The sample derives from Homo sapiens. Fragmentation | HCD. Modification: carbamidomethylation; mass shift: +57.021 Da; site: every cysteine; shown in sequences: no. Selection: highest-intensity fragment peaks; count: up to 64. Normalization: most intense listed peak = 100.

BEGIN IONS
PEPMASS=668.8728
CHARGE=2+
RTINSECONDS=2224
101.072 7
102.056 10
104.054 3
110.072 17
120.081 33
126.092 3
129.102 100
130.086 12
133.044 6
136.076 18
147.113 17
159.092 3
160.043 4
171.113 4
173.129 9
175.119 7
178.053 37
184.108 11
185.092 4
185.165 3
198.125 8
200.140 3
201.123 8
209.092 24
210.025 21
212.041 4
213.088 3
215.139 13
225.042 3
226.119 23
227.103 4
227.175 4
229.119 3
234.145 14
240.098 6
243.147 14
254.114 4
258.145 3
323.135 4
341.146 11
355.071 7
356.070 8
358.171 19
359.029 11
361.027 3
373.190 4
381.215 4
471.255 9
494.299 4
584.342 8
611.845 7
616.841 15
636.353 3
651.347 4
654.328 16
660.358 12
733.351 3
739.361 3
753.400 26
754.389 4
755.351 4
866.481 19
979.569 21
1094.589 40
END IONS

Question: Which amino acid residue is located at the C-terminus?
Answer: Lysine, K.

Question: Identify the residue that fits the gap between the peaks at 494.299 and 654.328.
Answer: The two peaks differ by 160.029; this matches cysteine (C) with carbamidomethylation, residue mass 160.031.

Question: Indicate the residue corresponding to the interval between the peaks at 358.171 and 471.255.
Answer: They sit 113.084 apart, and that matches leucine or isoleucine (L/I) (residue mass 113.084).

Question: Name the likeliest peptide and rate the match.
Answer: NKDLIVCLFSK
Est. probability: 99%
Close rivals: nothing close

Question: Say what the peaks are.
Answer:
* 120.081 = Imm-F
* 129.102 = y_1-18
* 130.086 = y_1-17
* 133.044 = Imm-C(cam)
* 147.113 = y_1
* 201.123 = int. DL-28
* 226.119 = b_2-17
* 227.175 = int. LI
* 229.119 = int. DL
* 234.145 = y_2
* 243.147 = b_2
* 341.146 = b_3-17
* 358.171 = b_3
* 373.190 = int. IVC
* 381.215 = y_3
* 471.255 = b_4
* 494.299 = y_4
* 584.342 = b_5
* 611.845 = y_10^2+
* 654.328 = y_5
* 660.358 = parent-17^2+
* 753.400 = y_6
* 866.481 = y_7
* 979.569 = y_8
* 1094.589 = y_9

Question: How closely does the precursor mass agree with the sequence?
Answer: The deviation from the calculated m/z of 668.8683 is +6.7 ppm.

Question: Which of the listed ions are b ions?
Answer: b2, b3, b4 and b5.

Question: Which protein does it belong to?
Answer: Unconventional myosin-Id (MYO1D, O94832), residues 924 to 934.

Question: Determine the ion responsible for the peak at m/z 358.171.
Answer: The peak at m/z 358.171 belongs to b_3, i.e. the first 3 residues (NKD), charge 1+.